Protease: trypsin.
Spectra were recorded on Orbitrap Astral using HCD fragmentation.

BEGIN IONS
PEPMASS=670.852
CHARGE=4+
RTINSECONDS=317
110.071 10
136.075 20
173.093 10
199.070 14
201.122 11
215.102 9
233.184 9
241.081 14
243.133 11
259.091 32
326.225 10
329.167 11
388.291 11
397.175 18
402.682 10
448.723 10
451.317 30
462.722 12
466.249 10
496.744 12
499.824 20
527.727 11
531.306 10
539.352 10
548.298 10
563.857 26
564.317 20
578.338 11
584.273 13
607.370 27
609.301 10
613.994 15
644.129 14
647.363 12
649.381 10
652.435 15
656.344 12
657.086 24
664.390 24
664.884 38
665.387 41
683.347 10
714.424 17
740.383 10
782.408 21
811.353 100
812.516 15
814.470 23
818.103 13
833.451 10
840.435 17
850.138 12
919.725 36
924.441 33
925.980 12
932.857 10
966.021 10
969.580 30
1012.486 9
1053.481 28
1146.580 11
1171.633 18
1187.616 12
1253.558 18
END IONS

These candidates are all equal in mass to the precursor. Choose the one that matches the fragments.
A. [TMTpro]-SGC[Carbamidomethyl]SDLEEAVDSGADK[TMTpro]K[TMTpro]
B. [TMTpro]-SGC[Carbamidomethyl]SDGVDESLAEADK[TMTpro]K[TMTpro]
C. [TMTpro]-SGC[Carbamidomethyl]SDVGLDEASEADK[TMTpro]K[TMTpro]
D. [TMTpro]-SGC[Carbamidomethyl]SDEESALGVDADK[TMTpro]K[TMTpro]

Choice A, [TMTpro]-SGC[Carbamidomethyl]SDLEEAVDSGADK[TMTpro]K[TMTpro]. The matched b and y ions number 12 for A, 4 for B, 4 for C and 4 for D.

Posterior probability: 0.99
Interpreted peaks:
451.32: y1
499.82: y3 2+
563.86: y5 2+
607.37: y6 2+
609.30: b3
664.88: y7 2+
665.39: y7 2+ iso1
714.42: y8 2+
811.35: b5
814.47: y10 2+
924.44: b6
1053.48: b7
1253.56: b9